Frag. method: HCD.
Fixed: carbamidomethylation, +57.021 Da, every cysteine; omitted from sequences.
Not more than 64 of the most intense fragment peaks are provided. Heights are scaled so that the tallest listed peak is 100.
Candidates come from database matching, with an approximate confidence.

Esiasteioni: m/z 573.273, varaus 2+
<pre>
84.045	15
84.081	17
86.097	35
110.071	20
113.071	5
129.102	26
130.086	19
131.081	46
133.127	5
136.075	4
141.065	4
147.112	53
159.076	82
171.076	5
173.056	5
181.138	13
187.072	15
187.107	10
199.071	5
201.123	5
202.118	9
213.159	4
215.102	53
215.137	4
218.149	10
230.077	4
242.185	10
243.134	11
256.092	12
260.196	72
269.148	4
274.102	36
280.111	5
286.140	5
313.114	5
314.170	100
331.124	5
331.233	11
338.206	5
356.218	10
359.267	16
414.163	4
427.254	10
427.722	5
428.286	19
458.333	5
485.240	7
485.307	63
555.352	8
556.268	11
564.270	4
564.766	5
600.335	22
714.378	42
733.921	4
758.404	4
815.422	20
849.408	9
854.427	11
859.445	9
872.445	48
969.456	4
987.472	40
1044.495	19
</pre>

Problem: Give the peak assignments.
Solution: 147.112 -> y1 | 260.196 -> y2 | 331.233 -> y3 | 428.286 -> y4 | 485.307 -> y5 | 600.335 -> y6 | 714.378 -> y7 | 815.422 -> y8 | 872.445 -> y9 | 987.472 -> y10 | 1044.495 -> y11 | 159.076 -> b2 | 274.102 -> b3 | 331.124 -> b4 | 129.102 -> y1-H2O | 130.086 -> y1-NH3 | 242.185 -> y2-H2O | 854.427 -> y9-H2O | 427.722 -> y9-H2O 2+ | 969.456 -> y10-H2O | 141.065 -> b2-H2O | 256.092 -> b3-H2O | 313.114 -> b4-H2O | 414.163 -> b5-H2O | 131.081 -> a2 | 564.270 -> prec-H2O 2+ | 564.766 -> prec-NH3 2+ | 173.056 -> int. GD | 230.077 -> int. ND | 84.081 -> K-NH3 immonium | 86.097 -> L/I immonium

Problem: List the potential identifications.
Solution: TGDGTNDGPALK, near certain